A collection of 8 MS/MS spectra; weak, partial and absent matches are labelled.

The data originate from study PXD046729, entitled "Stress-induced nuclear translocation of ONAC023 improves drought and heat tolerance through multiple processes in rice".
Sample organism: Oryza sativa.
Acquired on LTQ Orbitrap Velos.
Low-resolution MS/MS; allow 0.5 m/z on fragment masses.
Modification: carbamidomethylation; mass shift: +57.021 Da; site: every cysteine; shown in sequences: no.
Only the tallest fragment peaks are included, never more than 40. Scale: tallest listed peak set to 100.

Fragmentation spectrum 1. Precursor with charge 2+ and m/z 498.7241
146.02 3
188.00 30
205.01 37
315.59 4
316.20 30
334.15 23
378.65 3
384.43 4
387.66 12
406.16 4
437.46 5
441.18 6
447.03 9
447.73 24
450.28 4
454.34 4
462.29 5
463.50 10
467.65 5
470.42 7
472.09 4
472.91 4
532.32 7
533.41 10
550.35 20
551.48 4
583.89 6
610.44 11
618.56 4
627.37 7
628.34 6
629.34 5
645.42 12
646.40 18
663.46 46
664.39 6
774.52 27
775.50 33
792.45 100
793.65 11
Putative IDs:
#1 WM[+15.9949]ESNKVS	98%
Modified residues: oxidation on M2; Formula: C42H65N11O15S; Calculated monoisotopic mass: 995.4382 Da; Bond coverage: 4 of 7; Order not shown by the fragments: W1-M2, N5-K6, V7-S8
Fragment annotation: {"y2 +VS": 205.01, "y6": 663.46, "b2 +WM[+15.9949]": 334.15, "b3 +E": 463.50, "b4 +S": 550.35, "b6 +NK": 792.45, "y6-H2O": 645.42, "b2-H2O": 316.20, "b4-H2O": 532.32, "b6-H2O": 774.52, "b6-NH3": 775.50, "b5-H2O or y6-NH3": 646.40, "b4 13C": 551.48}

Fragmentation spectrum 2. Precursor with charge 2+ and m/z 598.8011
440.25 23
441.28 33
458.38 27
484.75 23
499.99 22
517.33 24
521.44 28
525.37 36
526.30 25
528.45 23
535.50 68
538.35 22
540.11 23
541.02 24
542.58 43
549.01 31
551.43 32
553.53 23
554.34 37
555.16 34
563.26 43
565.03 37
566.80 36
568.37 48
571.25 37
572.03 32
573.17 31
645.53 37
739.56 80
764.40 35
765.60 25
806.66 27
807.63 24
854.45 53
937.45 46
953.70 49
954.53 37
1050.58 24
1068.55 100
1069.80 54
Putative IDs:
#1 QDM[+15.9949]K[+42.0106]TKM[+15.9949]LK	65%
#2 QDM[+15.9949]KTK[+42.0106]M[+15.9949]LK	25%
#3 [+42.0106]-QDM[+15.9949]KTKM[+15.9949]LK	10%
These differ only in where the modification sits.
Fragment annotation under the best match: {"y4": 535.50, "y6 +K[+42.0106]T": 806.66, "y7 +M[+15.9949]": 953.70, "y8 +D": 1068.55, "b7": 937.45, "b8 +L": 1050.58, "y7 13C": 954.53}

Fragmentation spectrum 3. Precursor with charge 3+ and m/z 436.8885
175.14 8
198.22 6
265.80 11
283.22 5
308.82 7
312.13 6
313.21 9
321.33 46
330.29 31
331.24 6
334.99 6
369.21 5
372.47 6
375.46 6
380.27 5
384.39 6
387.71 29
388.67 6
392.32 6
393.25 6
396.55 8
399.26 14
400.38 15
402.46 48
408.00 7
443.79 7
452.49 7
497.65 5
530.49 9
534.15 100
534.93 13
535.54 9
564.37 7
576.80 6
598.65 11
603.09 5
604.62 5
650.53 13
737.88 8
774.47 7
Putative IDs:
#1 EIRMM[+15.9949]PFGVGR	65%
#2 EIRM[+15.9949]MPFGVGR	30%
These differ only in where the modification sits.
Fragment annotation under the best match: {"y1 +R": 175.14, "y5": 535.54, "y9^2+": 534.15, "b3 +EIR": 399.26, "b4^2+ +M": 265.80, "b6 +M[+15.9949]P": 774.47, "b6^2+": 387.71, "y3-H2O": 313.21, "b5-H2O^2+": 330.29, "b4 or b9-H2O^2+": 530.49}

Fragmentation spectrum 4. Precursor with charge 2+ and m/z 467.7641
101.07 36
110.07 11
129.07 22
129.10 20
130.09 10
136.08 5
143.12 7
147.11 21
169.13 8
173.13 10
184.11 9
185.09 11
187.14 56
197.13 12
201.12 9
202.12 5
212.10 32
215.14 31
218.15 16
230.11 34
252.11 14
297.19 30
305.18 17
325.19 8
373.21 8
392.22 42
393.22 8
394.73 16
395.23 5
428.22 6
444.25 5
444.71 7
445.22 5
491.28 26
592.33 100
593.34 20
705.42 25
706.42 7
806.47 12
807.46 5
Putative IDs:
#1 QVLTRCR selected as M+2	90%
Modified residues: only the fixed ones; Formula: C37H69N15O11S; Calculated monoisotopic mass: 931.5022 Da; Bond coverage: 3 of 6; Order not shown by the fragments: Q1-V2, R5-R7
Fragment annotation: {"y3 +RCR": 491.28, "y4 +T": 592.33, "y5 +L": 705.42, "a1": 101.07, "y4 13C": 593.34, "y5 13C": 706.42}

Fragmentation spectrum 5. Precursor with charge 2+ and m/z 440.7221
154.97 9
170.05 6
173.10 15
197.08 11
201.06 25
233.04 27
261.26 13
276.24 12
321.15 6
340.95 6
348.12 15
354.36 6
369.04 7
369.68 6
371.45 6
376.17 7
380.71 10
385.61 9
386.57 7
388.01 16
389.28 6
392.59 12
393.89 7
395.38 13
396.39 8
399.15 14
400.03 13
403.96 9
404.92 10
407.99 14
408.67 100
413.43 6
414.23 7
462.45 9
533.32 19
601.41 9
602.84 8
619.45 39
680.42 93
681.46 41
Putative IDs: no reliable match

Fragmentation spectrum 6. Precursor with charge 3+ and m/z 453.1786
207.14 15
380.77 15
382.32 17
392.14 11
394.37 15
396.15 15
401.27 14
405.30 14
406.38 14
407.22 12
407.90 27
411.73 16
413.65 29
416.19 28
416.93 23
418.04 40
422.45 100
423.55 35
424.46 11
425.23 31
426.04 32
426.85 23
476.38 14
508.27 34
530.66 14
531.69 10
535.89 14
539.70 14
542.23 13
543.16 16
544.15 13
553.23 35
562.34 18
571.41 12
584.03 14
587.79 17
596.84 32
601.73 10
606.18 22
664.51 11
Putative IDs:
#1 S[+79.9663]KEQT[+79.9663]SKM[+15.9949]SR	40%
#2 S[+79.9663]KEQTS[+79.9663]KM[+15.9949]SR	35%
#3 S[+79.9663]KEQTSKM[+15.9949]S[+79.9663]R	20%
These differ only in where the modification sits.
Fragment annotation under the best match: {"b3 +S[+79.9663]KE": 425.23, "b4 +Q": 553.23, "b7-H3PO4^2+": 426.04}

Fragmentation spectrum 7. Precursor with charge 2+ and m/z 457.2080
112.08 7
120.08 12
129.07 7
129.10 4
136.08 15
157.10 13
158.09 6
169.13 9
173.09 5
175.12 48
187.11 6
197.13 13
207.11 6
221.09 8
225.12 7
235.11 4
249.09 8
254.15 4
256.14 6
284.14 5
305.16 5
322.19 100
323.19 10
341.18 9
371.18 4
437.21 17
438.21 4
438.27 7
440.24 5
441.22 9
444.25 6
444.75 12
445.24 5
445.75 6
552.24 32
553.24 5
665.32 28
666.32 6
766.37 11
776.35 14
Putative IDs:
#1 TFIDDM[+15.9949]R	99%
Modified residues: oxidation on M6; Formula: C38H60N10O14S; Calculated monoisotopic mass: 912.4011 Da; Bond coverage: 5 of 6; Order not shown by the fragments: T1-F2
Fragment annotation: {"y1 +R": 175.12, "y2 +M[+15.9949]": 322.19, "y3 +D": 437.21, "y4 +D": 552.24, "y5 +I": 665.32, "b2 +TF": 249.09, "y1-H2O": 157.10, "y2-NH3": 305.16, "a2": 221.09, "immonium F": 120.08, "y3 13C": 438.21, "y4 13C": 553.24, "y5 13C": 666.32}

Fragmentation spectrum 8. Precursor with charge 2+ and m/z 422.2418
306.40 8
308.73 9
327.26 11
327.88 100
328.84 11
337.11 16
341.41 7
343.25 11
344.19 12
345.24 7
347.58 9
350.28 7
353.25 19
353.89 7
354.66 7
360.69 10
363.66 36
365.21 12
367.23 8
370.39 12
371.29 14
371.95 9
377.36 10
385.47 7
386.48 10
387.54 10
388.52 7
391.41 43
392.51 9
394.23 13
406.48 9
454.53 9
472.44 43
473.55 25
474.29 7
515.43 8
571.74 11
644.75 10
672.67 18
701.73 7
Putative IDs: no reliable match